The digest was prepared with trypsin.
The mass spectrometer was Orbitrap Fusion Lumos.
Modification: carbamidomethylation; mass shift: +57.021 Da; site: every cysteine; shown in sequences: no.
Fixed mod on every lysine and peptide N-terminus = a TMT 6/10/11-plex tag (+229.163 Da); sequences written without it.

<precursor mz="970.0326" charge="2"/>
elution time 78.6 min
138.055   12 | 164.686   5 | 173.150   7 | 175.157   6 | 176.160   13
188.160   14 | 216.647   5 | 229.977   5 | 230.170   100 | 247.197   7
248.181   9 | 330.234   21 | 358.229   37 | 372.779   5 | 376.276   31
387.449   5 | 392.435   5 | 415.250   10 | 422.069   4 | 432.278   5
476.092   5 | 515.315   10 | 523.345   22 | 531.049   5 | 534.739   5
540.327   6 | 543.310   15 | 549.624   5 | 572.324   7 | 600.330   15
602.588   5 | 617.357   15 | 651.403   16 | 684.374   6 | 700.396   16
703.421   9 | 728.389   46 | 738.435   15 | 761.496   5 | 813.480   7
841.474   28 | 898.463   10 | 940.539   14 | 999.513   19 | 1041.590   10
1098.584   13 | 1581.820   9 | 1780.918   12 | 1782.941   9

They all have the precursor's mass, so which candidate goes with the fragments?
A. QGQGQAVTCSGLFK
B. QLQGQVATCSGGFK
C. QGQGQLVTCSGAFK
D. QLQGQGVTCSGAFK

Choice C (QGQGQLVTCSGAFK). In terms of matched b and y ions, the counts are 8 for A, 4 for B, 16 for C and 12 for D.

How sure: 99%
Fragment matches: 230.170 is intact tag, 330.234 is a(1), 358.229 is b(1), 376.276 is y(1), 415.250 is b(2), 515.315 is a(3), 523.345 is y(2), 543.310 is b(3), 600.330 is b(4), 651.403 is y(4), 700.396 is a(5), 728.389 is b(5), 738.435 is y(5), 813.480 is a(6), 841.474 is b(6), 898.463 is y(6), 940.539 is b(7), 999.513 is y(7), 1041.590 is b(8), 1098.584 is y(8), 1581.820 is y(13)